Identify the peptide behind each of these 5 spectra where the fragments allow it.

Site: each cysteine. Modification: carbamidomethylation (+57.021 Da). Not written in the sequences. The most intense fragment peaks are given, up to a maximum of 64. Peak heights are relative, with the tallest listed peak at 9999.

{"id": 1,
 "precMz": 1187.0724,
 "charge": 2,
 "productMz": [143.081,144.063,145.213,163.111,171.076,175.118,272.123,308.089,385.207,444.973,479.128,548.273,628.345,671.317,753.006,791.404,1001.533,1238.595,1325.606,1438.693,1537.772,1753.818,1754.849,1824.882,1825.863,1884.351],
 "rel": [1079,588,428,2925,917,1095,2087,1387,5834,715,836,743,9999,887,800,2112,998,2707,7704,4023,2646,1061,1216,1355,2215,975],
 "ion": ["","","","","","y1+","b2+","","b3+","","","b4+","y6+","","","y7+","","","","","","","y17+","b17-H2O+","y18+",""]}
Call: K(+27.99)DLYANTVLSGGSTM(+15.99)YPGIADR
ID confidence: 0.40

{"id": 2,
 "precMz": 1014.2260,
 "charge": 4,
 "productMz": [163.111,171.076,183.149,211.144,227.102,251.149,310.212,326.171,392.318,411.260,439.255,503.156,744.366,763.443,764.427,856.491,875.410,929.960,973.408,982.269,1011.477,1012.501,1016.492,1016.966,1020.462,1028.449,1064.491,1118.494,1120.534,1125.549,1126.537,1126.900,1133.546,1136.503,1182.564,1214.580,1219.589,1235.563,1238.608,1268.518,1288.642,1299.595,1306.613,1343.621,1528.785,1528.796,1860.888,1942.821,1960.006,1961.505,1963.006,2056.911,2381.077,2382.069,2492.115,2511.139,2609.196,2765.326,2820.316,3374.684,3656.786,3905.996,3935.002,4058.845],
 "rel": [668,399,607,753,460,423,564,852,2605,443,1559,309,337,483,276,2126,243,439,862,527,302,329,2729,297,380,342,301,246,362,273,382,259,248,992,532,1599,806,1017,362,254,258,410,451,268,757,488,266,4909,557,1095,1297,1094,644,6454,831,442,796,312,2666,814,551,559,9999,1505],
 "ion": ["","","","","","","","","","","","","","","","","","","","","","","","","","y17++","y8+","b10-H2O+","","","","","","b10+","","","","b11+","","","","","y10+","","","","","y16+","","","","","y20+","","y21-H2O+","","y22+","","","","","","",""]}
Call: YASICQQN(+0.98)GLVPIVEPEVIPDGDHDLEHCQYVTEK
ID confidence: 0.55

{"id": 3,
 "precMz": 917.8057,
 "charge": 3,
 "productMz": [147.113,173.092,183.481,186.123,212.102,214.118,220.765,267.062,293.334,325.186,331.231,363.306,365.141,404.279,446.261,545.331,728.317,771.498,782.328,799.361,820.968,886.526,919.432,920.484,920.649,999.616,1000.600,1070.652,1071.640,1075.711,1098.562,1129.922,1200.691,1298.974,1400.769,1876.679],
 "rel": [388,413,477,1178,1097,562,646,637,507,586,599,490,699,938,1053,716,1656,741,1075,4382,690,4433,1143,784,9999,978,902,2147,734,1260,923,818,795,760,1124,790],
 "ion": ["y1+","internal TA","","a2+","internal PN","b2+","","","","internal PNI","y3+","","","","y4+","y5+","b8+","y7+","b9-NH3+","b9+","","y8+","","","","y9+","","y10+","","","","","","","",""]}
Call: NVGDEGGVAPNIQTAEEALDLIVDAIK
ID confidence: 0.90

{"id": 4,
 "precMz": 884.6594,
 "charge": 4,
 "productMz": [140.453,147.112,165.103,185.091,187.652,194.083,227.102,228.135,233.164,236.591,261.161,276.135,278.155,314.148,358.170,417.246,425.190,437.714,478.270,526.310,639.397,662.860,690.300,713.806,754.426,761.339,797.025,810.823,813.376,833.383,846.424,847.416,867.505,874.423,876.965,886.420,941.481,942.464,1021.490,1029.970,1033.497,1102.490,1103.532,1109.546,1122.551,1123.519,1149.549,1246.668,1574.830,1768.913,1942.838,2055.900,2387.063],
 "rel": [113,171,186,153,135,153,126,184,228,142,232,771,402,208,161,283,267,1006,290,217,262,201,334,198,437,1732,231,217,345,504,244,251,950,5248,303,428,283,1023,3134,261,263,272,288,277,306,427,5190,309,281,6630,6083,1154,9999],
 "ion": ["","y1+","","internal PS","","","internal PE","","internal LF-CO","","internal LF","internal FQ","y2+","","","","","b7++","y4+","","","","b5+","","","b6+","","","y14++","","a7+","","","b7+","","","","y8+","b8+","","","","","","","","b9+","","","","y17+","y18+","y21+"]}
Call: FRCPEALFQPSFLGMESCGIHETTFN(+0.98)SIMK
ID confidence: 0.80

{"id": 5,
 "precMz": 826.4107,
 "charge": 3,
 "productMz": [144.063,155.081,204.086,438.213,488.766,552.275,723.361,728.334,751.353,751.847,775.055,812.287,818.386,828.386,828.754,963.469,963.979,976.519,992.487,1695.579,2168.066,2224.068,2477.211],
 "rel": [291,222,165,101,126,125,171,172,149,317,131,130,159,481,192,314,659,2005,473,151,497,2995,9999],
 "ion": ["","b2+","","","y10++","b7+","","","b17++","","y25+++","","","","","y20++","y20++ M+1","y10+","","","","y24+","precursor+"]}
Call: GPVGPSGPP(+15.99)GKDGTSGHP(+15.99)GPIGPP(+15.99)GPR
ID confidence: 0.10
Lower-ranked matches: GPVGPSGPP(+15.99)GKDGTSGHPGP(+15.99)IGPP(+15.99)GPR - 0.05; GPVGPSGPP(+15.99)GKDGTSGHPGPIGPP(+15.99)GP(+15.99)R - 0.05; GPVGPSGPP(+15.99)GKDGTSGHPGPIGP(+15.99)P(+15.99)GPR - 0.05
The doubt is over which residue is modified.

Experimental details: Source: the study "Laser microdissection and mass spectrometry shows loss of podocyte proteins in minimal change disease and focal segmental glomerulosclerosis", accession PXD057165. The sample is from Homo sapiens. Observational proteomic study comparing podocyte proteins in laser-microdissected glomeruli from kidney biopsies of adults with minimal change disease and primary focal segmental glomerulosclerosis against membranous nephropathy (proteinuric control) and time-zero kidney transplant biopsies (nonproteinuric control). Each case was processed and analysed separately by label-free LC-MS/MS. The peptides come from proteins digested with trypsin. Spectrometer: Q Exactive.